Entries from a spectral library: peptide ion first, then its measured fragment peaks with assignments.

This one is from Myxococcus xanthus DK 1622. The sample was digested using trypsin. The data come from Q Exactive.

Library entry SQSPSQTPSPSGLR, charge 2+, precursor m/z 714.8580
[
1. 105.066 29.4
2. 129.102 15.1
3. 147.113 19.2
4. 157.097 10.2
5. 169.133 9.8
6. 175.119 25.1 [y(1)]
7. 181.061 11.7
8. 185.092 17.9
9. 185.128 16.7
10. 199.071 11.6 [b(2)-NH3]
11. 216.098 89.5 [b(2)]
12. 254.149 9.2
13. 255.145 25.8
14. 256.166 32.4
15. 260.197 15.2
16. 271.141 7.6
17. 272.171 8.9
18. 282.181 7.5
19. 285.155 12.7
20. 286.103 8.3 [b(3)-NH3]
21. 295.140 13.8 [int(QSP-H2O)]
22. 299.207 9.2
23. 303.130 29.9 [b(3)]
24. 313.151 16.9 [int(QSP)]
25. 313.187 9.5
26. 317.218 72.6
27. 327.202 27.1
28. 339.203 7.8
29. 342.178 15.2
30. 356.230 8.5
31. 369.248 8.1
32. 370.246 9.7
33. 384.224 22.3
34. 388.255 59.8
35. 396.187 7.9
36. 398.237 13.9
37. 410.239 11.4
38. 414.199 12.7 [int(PSQT)]
39. 427.268 18.5
40. 439.268 10.1
41. 455.262 69.1
42. 457.277 100.0
43. 459.291 38.6
44. 466.302 11.1
45. 486.303 77.5
46. 497.309 22.6
47. 501.228 11.6
48. 511.265 8.2
49. 523.328 12.0
50. 529.310 17.3 [y(5)]
51. 530.330 31.2
52. 540.353 17.9
53. 554.792 11.1 [y(11)-H2O^2]
54. 563.797 35.4 [y(11)^2]
55. 568.348 20.9
56. 598.316 12.7
57. 598.806 9.3
58. 607.313 17.1 [y(12)^2]
59. 670.385 8.5
60. 814.442 51.2 [y(8)]
61. 942.497 15.9 [y(9)]
62. 1029.531 21.6 [y(10)]
63. 1126.586 65.2 [y(11)]
64. 1213.615 37.9 [y(12)]
]
Assignment confidence: confident

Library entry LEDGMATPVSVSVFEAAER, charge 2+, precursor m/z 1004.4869
[
1. 169.134 2.6 [int(PV-CO)]
2. 173.092 2.2 [int(AT)]
3. 175.119 8.5 [y(1)]
4. 185.128 1.3
5. 187.144 2.1
6. 197.128 3.7 [int(PV)]
7. 215.139 5.8 [a(2)]
8. 243.133 5.8 [b(2)]
9. 260.107 2.2 [int(GMA)]
10. 261.126 4.7
11. 281.149 3.6
12. 302.098 2.6 [int(EDG)]
13. 304.096 9.4 [int(DGM)]
14. 339.130 5.0
15. 343.145 2.2
16. 350.173 5.1
17. 358.160 3.3 [b(3)]
18. 375.133 7.1 [int(DGMA)]
19. 375.198 2.0 [y(3)]
20. 415.127 4.5
21. 415.182 5.8 [b(4)]
22. 433.138 2.1 [int(EDGM)]
23. 441.196 2.2
24. 446.235 6.2 [y(4)]
25. 456.231 2.1
26. 458.166 4.4
27. 470.224 9.9
28. 471.222 2.2
29. 476.181 4.0
30. 486.165 2.6
31. 504.179 2.6
32. 541.260 3.1
33. 546.224 2.8 [b(5)]
34. 568.266 1.3
35. 569.200 2.5
36. 571.259 3.3
37. 572.250 2.8
38. 575.277 2.4 [y(5)]
39. 587.211 3.5
40. 589.262 2.4 [a(6)]
41. 617.256 4.1 [b(6)]
42. 642.309 3.3
43. 645.836 2.3 [y(12)^2]
44. 682.287 2.5
45. 700.294 6.3 [b(7)-H2O]
46. 718.300 4.7 [b(7)]
47. 722.344 6.2 [y(6)]
48. 722.872 2.6 [y(14)-H2O^2]
49. 821.414 3.2 [y(7)]
50. 908.449 14.7 [y(8)]
51. 995.487 3.4 [precursor-H2O^2]
52. 1007.518 5.3 [y(9)]
53. 1094.546 17.7 [y(10)]
54. 1193.609 3.6 [y(11)]
55. 1240.559 2.4
56. 1268.618 2.3 [b(13)-H2O]
57. 1272.657 1.3 [y(12)-H2O]
58. 1273.653 2.5
59. 1290.669 100.0 [y(12)]
60. 1347.688 3.6
61. 1391.718 24.2 [y(13)]
62. 1444.737 2.6 [y(14)-H2O]
63. 1462.753 18.6 [y(14)]
64. 1658.861 3.4
]
Assignment confidence: confident

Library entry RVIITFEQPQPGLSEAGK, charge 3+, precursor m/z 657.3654
[
1. 142.123 17.8
2. 147.113 6.7 [y(1)]
3. 152.107 10.2
4. 169.134 11.7
5. 173.129 5.5
6. 175.119 8.0
7. 183.077 5.6
8. 187.144 30.9 [int(IT-CO)]
9. 197.129 15.3 [int(IT-H2O)]
10. 197.165 7.2
11. 198.123 7.3 [int(QP-CO)]
12. 200.103 7.4
13. 215.139 17.1 [int(IT)]
14. 225.159 5.2
15. 226.119 42.6 [int(QP)]
16. 240.098 7.3
17. 249.123 6.1 [int(TF)]
18. 270.181 9.4
19. 276.155 13.2
20. 277.118 10.1 [int(FE)]
21. 289.162 5.9
22. 379.706 12.8 [y(8)^2]
23. 389.240 11.3
24. 399.223 6.7
25. 411.226 5.5
26. 427.179 5.4
27. 482.346 13.6 [b(4)]
28. 484.243 5.8 [int(PGLSE)]
29. 491.247 9.6 [y(5)]
30. 492.259 8.9 [y(10)^2]
31. 513.351 31.2
32. 545.331 8.7
33. 565.382 15.1 [b(5)-H2O]
34. 583.393 25.5 [b(5)]
35. 611.364 5.4
36. 611.863 8.9
37. 628.381 10.0
38. 661.365 6.2
39. 669.380 5.5
40. 702.467 6.5 [a(6)]
41. 727.452 7.1
42. 730.462 30.7 [b(6)]
43. 758.404 100.0 [y(8)]
44. 831.510 7.1 [a(7)]
45. 834.438 5.7
46. 834.937 6.5
47. 840.529 9.9
48. 841.538 11.3
49. 859.502 37.8 [b(7)]
50. 868.941 7.0
51. 869.443 10.3 [y(9)-NH3]
52. 877.949 16.4
53. 888.473 10.5
54. 928.475 5.5
55. 942.535 5.8
56. 959.568 11.9 [a(8)]
57. 971.571 10.3
58. 972.575 13.2
59. 983.516 27.1 [y(10)]
60. 987.563 45.0 [b(8)]
61. 1084.654 7.7
62. 1085.659 13.7
63. 1091.476 7.6
64. 1142.599 7.2
]
Assignment confidence: fairly confident

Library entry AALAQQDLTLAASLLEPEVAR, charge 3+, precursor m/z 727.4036
[
1. 157.133 10.4 [int(AL-CO)]
2. 159.092 9.1
3. 169.097 3.0
4. 169.133 3.6
5. 171.112 4.4 [int(VA)]
6. 173.129 15.5 [int(SL-CO)]
7. 175.119 23.2 [y(1)]
8. 183.113 3.1 [int(SL-H2O)]
9. 183.149 3.2
10. 185.128 10.3 [int(AL)]
11. 185.165 4.8
12. 187.107 3.1
13. 197.129 3.7 [int(LT-H2O)]
14. 199.181 9.9 [int(LL-CO)]
15. 201.123 12.4 [int(SL)]
16. 211.144 5.3
17. 212.103 15.2
18. 215.139 4.5 [int(LT)]
19. 217.082 3.1
20. 227.177 3.8 [int(LL)]
21. 227.577 4.0
22. 234.108 4.6
23. 240.133 8.5
24. 243.135 4.4 [int(LE)]
25. 244.163 3.1
26. 246.155 5.1 [y(2)]
27. 254.150 4.4
28. 256.166 19.6 [b(3)]
29. 262.151 15.8
30. 286.163 9.6 [y(5)^2]
31. 288.136 5.9
32. 313.188 3.3 [int(LAQ)]
33. 322.191 3.1
34. 326.172 3.9 [int(PEV)]
35. 327.203 9.9 [b(4)]
36. 345.223 3.6 [y(3)]
37. 359.209 3.6
38. 365.827 5.7
39. 447.738 3.6
40. 456.748 2.9
41. 504.276 18.0
42. 513.284 10.6
43. 548.802 15.9
44. 554.293 3.6 [y(5)-NH3]
45. 571.320 100.0 [y(5)]
46. 584.322 4.0
47. 618.831 3.9
48. 653.342 3.2
49. 682.356 13.2 [y(6)-H2O]
50. 698.350 3.8 [b(7)]
51. 699.367 3.1
52. 700.361 58.4 [y(6)]
53. 752.391 4.3
54. 770.407 3.8
55. 813.446 88.4 [y(7)]
56. 894.467 29.3 [b(9)-H2O]
57. 912.479 21.3 [b(9)]
58. 926.528 15.6 [y(8)]
59. 1007.546 11.2 [b(10)-H2O]
60. 1013.561 26.5 [y(9)]
61. 1025.555 5.6 [b(10)]
62. 1084.604 10.7 [y(10)]
63. 1096.597 9.2 [b(11)]
64. 1155.634 9.5 [y(11)]
]
Assignment confidence: confident

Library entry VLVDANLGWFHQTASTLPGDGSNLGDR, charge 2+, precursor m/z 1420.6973
[
1. 212.101 4.1 [int(QT-H2O)]
2. 213.160 6.2 [b(2)]
3. 226.118 5.7
4. 227.514 4.9
5. 230.114 3.8 [int(QT)]
6. 268.294 3.3
7. 347.168 6.4 [y(3)]
8. 354.177 6.7
9. 371.490 3.8
10. 390.145 20.6
11. 425.211 3.4
12. 460.253 4.8 [y(4)]
13. 505.171 3.4
14. 513.269 4.6
15. 612.335 3.5 [b(6)]
16. 626.343 4.6
17. 718.349 100.0 [y(7)]
18. 725.416 6.2 [b(7)]
19. 759.383 4.5
20. 833.370 5.5 [y(8)]
21. 890.395 3.8 [y(9)]
22. 987.448 85.6 [y(10)]
23. 1059.002 11.5
24. 1100.531 13.6 [y(11)]
25. 1201.589 4.7 [y(12)]
26. 1208.081 25.9
27. 1252.646 6.6 [b(11)]
28. 1253.647 15.8
29. 1288.611 16.4 [y(13)]
30. 1307.645 4.4
31. 1315.612 4.3
32. 1359.639 6.2 [y(14)]
33. 1381.689 14.4
34. 1403.152 4.4
35. 1403.683 4.6
36. 1412.217 13.6
37. 1412.698 32.1
38. 1460.709 23.8 [y(15)]
39. 1461.690 18.7
40. 1482.756 4.9
41. 1571.723 5.5 [y(16)-NH3]
42. 1587.771 4.9
43. 1588.747 17.3 [y(16)]
44. 1589.755 22.7 [y(16) M+1]
45. 1723.856 6.9 [b(16)-NH3]
46. 1725.812 16.3 [y(17)]
47. 1726.818 29.6 [y(17) M+1]
48. 1741.870 5.1
49. 1810.883 5.9
50. 1836.939 15.3 [b(17)-NH3]
51. 1853.915 6.2
52. 1854.932 20.7
53. 1855.909 12.0
54. 1872.893 11.4 [y(18)]
55. 1873.912 20.2 [y(18) M+1]
56. 1874.874 5.9
57. 2059.982 6.2
58. 2116.959 20.5
59. 2124.041 20.6
]
Assignment confidence: confident

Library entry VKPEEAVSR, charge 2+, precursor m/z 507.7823
[
1. 72.082 6.5 [V immonium]
2. 84.081 10.0 [K-NH3 immonium]
3. 86.097 5.7
4. 110.072 2.0
5. 129.102 100.0
6. 175.119 4.8 [y(1)]
7. 183.149 2.4
8. 199.107 3.8 [int(PE-CO)]
9. 211.144 1.2 [b(2)-NH3]
10. 227.103 5.0 [int(PE)]
11. 228.171 6.5 [b(2)]
12. 262.151 1.0 [y(2)]
13. 290.148 1.0
14. 356.143 2.0 [int(PEE)]
15. 385.194 1.2 [y(7)-H2O^2]
16. 394.200 17.7 [y(7)^2]
17. 427.180 1.7 [int(PEEA)]
18. 432.256 4.7 [y(4)]
19. 449.735 1.1 [y(8)-NH3^2]
20. 458.248 3.5 [y(8)^2]
21. 526.249 1.0 [int(PEEAV)]
22. 528.289 4.5
23. 561.299 8.5 [y(5)]
24. 690.340 6.5 [y(6)]
25. 769.385 1.4 [y(7)-H2O]
26. 770.375 1.0 [y(7)-NH3]
27. 787.393 51.8 [y(7)]
]
Assignment confidence: confident